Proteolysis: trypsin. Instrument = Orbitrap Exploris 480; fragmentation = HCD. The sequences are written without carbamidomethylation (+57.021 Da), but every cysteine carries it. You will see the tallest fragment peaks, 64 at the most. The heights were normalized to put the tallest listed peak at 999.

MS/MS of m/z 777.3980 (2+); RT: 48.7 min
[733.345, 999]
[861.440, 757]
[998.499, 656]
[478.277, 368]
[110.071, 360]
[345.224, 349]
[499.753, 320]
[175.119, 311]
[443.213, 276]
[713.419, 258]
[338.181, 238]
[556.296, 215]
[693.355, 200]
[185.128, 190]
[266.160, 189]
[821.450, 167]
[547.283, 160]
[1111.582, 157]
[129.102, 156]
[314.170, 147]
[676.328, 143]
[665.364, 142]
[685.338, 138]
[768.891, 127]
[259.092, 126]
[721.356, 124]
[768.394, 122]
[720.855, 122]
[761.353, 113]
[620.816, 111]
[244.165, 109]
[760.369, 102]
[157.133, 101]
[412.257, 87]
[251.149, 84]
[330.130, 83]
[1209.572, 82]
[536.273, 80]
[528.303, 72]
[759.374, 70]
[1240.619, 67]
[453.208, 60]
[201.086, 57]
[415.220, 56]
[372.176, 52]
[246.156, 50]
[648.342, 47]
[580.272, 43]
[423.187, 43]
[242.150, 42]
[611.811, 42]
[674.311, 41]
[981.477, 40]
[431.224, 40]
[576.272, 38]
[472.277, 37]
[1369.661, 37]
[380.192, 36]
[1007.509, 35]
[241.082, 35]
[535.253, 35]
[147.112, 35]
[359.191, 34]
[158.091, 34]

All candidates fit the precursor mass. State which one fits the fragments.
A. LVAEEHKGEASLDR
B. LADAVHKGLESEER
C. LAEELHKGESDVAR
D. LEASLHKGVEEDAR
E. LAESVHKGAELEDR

Answer: C
Matched b and y fragment ions: 2 for A, 5 for B, 24 for C, 6 for D and 8 for E.

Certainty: 99%
Annotated peaks: y7+ at 733.345; y8+ at 861.440; y9+ at 998.499; immonium H at 110.071; y3+ at 345.224; y9++ at 499.753; y1+ at 175.119; b4+ at 443.213; b5+ at 556.296; b6+ at 693.355; b2+ at 185.128; HK internal at 266.160; b7+ at 821.450; y5+ at 547.283; y10+ at 1111.582; b3+ at 314.170; y6+ at 676.328; a6+ at 665.364; y12++ at 685.338; p-NH3++ at 768.891; EE internal at 259.092; y13++ 13C at 721.356; p-H2O++ at 768.394; y13++ at 720.855; y11++ at 620.816; a2+ at 157.133; LH internal at 251.149; AEE internal at 330.130; b11+ at 1209.572; a5+ at 528.303; y11+ at 1240.619; AE internal at 201.086; a4+ at 415.220; EEL internal at 372.176; y2+ at 246.156; y11-H2O++ at 611.811; y9-NH3+ at 981.477; y8++ at 431.224; y12+ at 1369.661; ELH internal at 380.192; b9+ at 1007.509; EE-H2O internal at 241.082; y1-NH3+ at 158.091